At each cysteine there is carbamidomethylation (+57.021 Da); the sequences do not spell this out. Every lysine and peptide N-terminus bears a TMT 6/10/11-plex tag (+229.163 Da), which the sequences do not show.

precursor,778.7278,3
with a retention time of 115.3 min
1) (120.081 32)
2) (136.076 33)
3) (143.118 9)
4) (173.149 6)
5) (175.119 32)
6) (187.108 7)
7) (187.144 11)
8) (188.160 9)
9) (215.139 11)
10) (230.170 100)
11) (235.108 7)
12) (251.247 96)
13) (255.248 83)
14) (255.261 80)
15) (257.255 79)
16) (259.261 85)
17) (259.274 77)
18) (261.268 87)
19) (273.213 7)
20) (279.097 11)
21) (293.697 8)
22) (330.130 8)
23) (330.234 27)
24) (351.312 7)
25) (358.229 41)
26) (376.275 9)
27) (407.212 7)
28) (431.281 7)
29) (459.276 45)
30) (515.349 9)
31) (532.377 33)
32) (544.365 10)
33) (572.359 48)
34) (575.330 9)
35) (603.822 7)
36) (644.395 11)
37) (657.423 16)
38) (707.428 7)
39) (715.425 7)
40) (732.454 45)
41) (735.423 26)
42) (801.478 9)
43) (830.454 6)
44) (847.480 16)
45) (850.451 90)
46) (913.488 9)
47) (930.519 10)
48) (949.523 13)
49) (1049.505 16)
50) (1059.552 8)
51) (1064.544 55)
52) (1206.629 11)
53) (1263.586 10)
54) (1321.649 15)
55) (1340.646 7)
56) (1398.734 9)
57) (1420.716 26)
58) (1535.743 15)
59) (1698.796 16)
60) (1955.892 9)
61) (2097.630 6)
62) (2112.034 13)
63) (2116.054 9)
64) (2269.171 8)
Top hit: QTLYDVDFEM(+15.99)DAEKR
Estimated confidence: 0.99
Lower-ranked matches: none found
Modifications: oxidation on M10
Monoisotopic mass: 2333.1615 Da
Mass error: +0.0 ppm
Order taken from the database: F8-E9, A12-E13
Ions assigned:
y1: 175.119
y2: 532.377
y4: 732.454
y5: 847.480
b1: 358.229
b2: 459.276
b3: 572.359
b4: 735.423
b5: 850.451
b6: 949.523
b7: 1064.544
b9: 1340.646
y2-NH3: 515.349
y3-NH3: 644.395
y4-NH3: 715.425
y5-NH3: 830.454
y6-CH4SO: 930.519
y8-CH4SO: 1206.629
y9-CH4SO: 1321.649
y11-CH4SO: 1535.743
a1: 330.234
a2: 431.281
a3: 544.365
a4: 707.428
DVD internal: 330.130
imm F: 120.081
imm Y: 136.076
whole tag: 230.170

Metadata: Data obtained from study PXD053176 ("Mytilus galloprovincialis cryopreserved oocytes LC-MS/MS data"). Origin (species): Mytilus galloprovincialis. Sample details: material: oocytes; multiplexed conditions: seawater control, DMSO 1.5 M, ethylene glycol 1.5 M, each cryoprotectant with flash freezing or monitored slow freezing; fraction: 3. Digest: trypsin. Mass spectrometer: LTQ Orbitrap Elite.